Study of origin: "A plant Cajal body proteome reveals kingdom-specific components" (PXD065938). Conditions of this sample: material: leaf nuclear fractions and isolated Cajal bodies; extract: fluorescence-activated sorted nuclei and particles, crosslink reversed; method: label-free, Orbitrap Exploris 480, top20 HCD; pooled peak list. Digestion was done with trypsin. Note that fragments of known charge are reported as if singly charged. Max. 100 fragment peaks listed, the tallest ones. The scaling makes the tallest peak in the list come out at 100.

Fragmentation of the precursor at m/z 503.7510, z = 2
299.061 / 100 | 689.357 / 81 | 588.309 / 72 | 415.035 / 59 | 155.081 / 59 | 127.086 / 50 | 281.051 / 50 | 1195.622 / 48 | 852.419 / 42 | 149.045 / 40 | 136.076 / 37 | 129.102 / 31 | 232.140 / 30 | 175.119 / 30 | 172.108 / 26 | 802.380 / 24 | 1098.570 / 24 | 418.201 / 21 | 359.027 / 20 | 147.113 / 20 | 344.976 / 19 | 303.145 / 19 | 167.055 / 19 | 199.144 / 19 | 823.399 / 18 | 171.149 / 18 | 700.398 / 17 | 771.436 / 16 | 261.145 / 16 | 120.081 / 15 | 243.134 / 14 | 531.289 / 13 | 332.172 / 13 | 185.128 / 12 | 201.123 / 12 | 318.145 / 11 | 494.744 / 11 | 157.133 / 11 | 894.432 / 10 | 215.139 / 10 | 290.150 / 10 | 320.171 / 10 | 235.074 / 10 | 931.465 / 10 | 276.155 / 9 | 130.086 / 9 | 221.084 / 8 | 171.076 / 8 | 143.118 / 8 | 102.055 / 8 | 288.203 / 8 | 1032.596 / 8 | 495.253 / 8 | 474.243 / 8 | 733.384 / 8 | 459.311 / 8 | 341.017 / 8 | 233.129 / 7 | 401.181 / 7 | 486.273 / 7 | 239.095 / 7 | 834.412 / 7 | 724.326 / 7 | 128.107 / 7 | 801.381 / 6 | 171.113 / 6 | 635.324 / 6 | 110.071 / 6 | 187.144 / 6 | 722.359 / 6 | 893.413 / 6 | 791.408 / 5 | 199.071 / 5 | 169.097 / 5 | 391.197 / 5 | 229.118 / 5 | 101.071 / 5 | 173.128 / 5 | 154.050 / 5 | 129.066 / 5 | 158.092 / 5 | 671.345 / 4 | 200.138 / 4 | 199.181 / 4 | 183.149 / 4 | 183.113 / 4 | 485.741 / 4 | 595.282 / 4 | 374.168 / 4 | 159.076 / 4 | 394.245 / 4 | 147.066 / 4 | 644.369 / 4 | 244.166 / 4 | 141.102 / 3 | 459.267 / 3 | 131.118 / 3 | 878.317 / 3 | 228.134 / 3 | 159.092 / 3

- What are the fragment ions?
  175.119 [y1 +R], 232.140 [y2 +G], 418.201 [y4 +AD], 531.289 [y5 +I], 588.309 [y6 +G], 689.357 [y7 +T], 852.419 [y8 +Y], 155.081 [b2 +GP], 318.145 [b3 +Y], 158.092 [y1-NH3], 671.345 [y7-H2O], 834.412 [y8-H2O], 931.465 [y9-H2O], 401.181 [b4-H2O], 127.086 [a2], 290.150 [a3], 494.744 [p-H2O++], 136.076 [Imm-Y]

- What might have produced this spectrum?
  GPYTGIADGR
How sure: secure, 99%

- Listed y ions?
  y1, y2, y4, y5, y6, y7 and y8.